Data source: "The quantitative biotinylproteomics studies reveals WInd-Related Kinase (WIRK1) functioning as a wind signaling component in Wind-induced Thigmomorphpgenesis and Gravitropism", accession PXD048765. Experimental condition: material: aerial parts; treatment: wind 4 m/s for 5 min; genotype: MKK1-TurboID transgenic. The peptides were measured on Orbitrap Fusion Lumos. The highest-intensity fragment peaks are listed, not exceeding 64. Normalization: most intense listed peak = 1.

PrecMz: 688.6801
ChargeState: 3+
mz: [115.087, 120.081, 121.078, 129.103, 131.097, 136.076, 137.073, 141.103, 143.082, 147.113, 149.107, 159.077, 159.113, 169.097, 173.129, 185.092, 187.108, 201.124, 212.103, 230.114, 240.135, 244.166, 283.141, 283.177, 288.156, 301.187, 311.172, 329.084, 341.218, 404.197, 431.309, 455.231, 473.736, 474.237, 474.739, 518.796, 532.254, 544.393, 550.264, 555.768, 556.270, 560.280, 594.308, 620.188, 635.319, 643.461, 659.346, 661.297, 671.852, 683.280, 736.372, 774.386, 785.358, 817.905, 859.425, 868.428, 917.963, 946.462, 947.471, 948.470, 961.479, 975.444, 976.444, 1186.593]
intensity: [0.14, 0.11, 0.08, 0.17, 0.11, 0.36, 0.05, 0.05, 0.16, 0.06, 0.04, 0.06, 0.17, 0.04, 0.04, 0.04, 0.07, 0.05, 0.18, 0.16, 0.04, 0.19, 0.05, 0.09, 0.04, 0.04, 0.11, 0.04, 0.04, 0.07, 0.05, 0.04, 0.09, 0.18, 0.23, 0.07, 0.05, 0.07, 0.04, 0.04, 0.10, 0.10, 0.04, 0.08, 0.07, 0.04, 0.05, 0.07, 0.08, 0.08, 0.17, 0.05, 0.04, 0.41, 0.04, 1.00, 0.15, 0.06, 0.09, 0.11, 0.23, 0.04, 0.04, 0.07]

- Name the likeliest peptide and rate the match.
  AASVTYERPPAFIEQC(+57.02)PK
Probability: 99%

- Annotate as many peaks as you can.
  * 115.09 = a(2)
* 120.08 = immonium F
* 129.10 = y(1)-H2O
* 136.08 = immonium Y
* 141.10 = internal PA-CO
* 143.08 = b(2)
* 147.11 = y(1)
* 159.08 = internal AS
* 159.11 = internal SV-CO
* 169.10 = internal PA
* 173.13 = internal VT-CO
* 187.11 = internal SV
* 201.12 = internal VT
* 212.10 = b(3)-H2O
* 230.11 = b(3)
* 244.17 = y(2)
* 288.16 = internal SVT
* 311.17 = b(4)-H2O
* 404.20 = y(3)
* 532.25 = y(4)
* 550.26 = internal TYER
* 661.30 = y(5)
* 671.85 = y(11)²⁺
* 736.37 = y(12)²⁺
* 774.39 = y(6)
* 817.91 = y(13)²⁺
* 859.43 = y(14)-H2O²⁺
* 868.43 = y(14)²⁺
* 917.96 = y(15)²⁺
* 961.48 = y(16)²⁺
* 1186.59 = y(10)

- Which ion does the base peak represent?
  The peak at m/z 868.428 belongs to y(14)²⁺, i.e. the last 14 residues (TYERPPAFIEQCPK), charge 2+.

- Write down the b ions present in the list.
  b2 and b3.